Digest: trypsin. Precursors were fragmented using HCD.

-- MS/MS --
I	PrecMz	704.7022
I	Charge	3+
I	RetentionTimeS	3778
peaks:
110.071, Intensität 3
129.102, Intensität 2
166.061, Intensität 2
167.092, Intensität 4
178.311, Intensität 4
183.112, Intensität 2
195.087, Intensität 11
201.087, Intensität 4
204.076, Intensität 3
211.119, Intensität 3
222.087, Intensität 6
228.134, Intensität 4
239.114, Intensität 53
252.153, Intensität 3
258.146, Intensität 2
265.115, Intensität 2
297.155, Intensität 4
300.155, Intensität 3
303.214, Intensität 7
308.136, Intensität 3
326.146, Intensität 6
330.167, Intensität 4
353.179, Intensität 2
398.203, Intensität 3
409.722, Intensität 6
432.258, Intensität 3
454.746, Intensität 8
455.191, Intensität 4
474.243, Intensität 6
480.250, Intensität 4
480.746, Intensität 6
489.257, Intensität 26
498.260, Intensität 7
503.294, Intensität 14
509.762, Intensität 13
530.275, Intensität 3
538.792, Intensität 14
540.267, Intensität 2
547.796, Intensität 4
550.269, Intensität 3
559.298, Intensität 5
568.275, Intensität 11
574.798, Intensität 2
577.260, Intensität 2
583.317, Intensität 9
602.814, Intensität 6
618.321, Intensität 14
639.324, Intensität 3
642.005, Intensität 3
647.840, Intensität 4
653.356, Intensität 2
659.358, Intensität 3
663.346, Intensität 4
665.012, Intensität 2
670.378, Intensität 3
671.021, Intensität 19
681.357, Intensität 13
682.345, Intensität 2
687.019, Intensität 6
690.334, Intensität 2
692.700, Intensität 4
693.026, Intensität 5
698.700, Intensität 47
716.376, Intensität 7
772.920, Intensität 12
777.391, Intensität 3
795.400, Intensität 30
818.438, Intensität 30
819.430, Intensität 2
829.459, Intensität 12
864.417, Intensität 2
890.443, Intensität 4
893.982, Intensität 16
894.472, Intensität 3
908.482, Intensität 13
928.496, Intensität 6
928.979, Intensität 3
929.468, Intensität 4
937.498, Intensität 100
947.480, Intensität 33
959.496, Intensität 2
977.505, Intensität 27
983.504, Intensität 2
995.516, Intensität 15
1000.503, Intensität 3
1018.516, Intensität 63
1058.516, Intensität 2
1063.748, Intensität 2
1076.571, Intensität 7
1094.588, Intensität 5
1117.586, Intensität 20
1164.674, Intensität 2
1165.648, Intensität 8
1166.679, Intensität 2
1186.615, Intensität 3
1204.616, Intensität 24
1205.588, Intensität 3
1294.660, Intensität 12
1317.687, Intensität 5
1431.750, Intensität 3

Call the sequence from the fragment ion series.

Precursor record: m/z 704.7022 | charge 3+ | neutral mass 2111.085 Da.

With water plus a proton (19.018) as the starting point, the y ladder from the C-terminus reads:
y2 303.214: +284.196 = possibly K + R (order not shown)
y3 432.258: +129.044 = E
y4 503.294: +71.036 = A
y5 618.321: +115.027 = D
y7 818.438: +200.117 = possibly L/I + S, or T + V (order not shown)
y8 947.480: +129.042 = E
y9 1018.516: +71.036 = A
y10 1117.586: +99.070 = V
y11 1204.616: +87.030 = S
y13 1431.750: +227.134 = possibly A + R, or L/I + N, or Q + V (order not shown)
Remaining mass between the last y ion and MH+: 680.34 = an unresolved gap

Start at 1.007 (a proton) and follow the b series from the N-terminus:
b2 239.114: +238.107 = possibly H + T (order not shown)
b3 326.146: +87.032 = S
b4 455.191: +129.045 = E
b5 568.275: +113.084 = L/I
b6 681.357: +113.082 = L/I
b7 795.400: +114.043 = N
b8 908.482: +113.082 = L/I
b9 995.516: +87.034 = S
b10 1094.588: +99.072 = V
b12 1294.660: +200.072 = possibly A + E (order not shown)

Putting the steps together: [gap 238.107]SELLNLSVAE[gap 200.117]DAE[gap 284.196]. This is not a full sequence. L stands for leucine or isoleucine, which have the same mass.

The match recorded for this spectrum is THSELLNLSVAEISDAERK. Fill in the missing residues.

TH weighs 238.107, for the gap of 238.107.
IS weighs 200.116, for the gap of 200.117.
RK weighs 284.196, for the gap of 284.196.
The peptide's calculated mass is 2111.086 Da.

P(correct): 0.99
Assigned peaks: 110.071 (imm. H) | 129.102 (y1-H2O+) | 201.087 (int. AE) | 211.119 (a2+) | 228.134 (int. LN) | 239.114 (b2+) | 252.153 (y4++) | 258.146 (int. SVA) | 300.155 (int. VAE) | 303.214 (y2+) | 308.136 (b3-H2O+) | 326.146 (b3+) | 330.167 (int. SEL) | 353.179 (y6++) | 398.203 (b7++) | 409.722 (y7++) | 432.258 (y3+) | 454.746 (b8++) | 455.191 (b4+) | 474.243 (y8++) | 489.257 (b9-H2O++) | 498.260 (b9++) | 503.294 (y4+) | 509.762 (y9++) | 538.792 (b10-H2O++) | 547.796 (b10++) | 559.298 (y10++) | 568.275 (b5+) | 574.798 (b11-NH3++) | 583.317 (b11++) | 602.814 (y11++) | 618.321 (y5+) | 639.324 (b12-NH3++) | 647.840 (b12++) | 659.358 (y12++) | 663.346 (b6-H2O+) | 671.021 (y18+++) | 681.357 (b6+) | 698.700 (parent-H2O+++) | 716.376 (y13++) | 772.920 (y14++) | 777.391 (b7-H2O+) | 795.400 (b7+) | 818.438 (y7+) | 829.459 (y15++) | 893.982 (y16++) | 908.482 (b8+) | 928.496 (y17-H2O++) | 928.979 (y17-NH3++) | 929.468 (y8-H2O+) | 937.498 (y17++) | 947.480 (y8+) | 977.505 (b9-H2O+) | 983.504 (b18++) | 995.516 (b9+) | 1000.503 (y9-H2O+) | 1018.516 (y9+) | 1076.571 (b10-H2O+) | 1094.588 (b10+) | 1117.586 (y10+) | 1186.615 (y11-H2O+) | 1204.616 (y11+) | 1294.660 (b12+) | 1431.750 (y13+)